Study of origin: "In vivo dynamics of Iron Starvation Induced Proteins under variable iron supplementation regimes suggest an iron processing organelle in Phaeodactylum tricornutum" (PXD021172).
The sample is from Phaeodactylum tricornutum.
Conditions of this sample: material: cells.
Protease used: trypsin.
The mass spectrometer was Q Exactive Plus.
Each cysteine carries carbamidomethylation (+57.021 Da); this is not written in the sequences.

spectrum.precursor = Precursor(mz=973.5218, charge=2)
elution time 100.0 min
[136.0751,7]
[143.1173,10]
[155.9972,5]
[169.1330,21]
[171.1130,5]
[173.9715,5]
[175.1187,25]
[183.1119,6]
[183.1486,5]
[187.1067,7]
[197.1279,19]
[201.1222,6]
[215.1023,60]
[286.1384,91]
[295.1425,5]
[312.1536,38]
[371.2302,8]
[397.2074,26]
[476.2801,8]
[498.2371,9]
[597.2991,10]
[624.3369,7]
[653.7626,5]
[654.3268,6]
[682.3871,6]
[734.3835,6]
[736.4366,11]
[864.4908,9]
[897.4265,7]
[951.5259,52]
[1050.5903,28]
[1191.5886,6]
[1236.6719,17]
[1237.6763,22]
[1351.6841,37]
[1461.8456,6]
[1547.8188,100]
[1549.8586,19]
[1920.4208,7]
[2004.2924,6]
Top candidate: VDALPVDWVSQFLTTVR, very high, 99%
Modified residues: none
Formula: C90H140N22O26
Backbone bonds with an ion: 11 of 16
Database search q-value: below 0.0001
Species: Phaeodactylum tricornutum
Precursor neutral mass: 1945.029 Da
Residues the ladder does not order: V1-D2, P5-V6, F12-L13, T14-V16
Identified fragments:
mz,ion
175.1187,y1
476.2801,y4
736.4366,y6
864.4908,y7
951.5259,y8
1050.5903,y9
1236.6719,y10
1351.6841,y11
1547.8188,y13
215.1023,b2
286.1384,b3
187.1067,a2
169.1330,int(PV-CO)
183.1119,int(TV-H2O)
197.1279,int(PV)
201.1222,int(TV)
312.1536,int(PVD)
397.2074,int(DALP)
498.2371,int(PVDW)
597.2991,int(PVDWV)
1237.6763,y10 M+1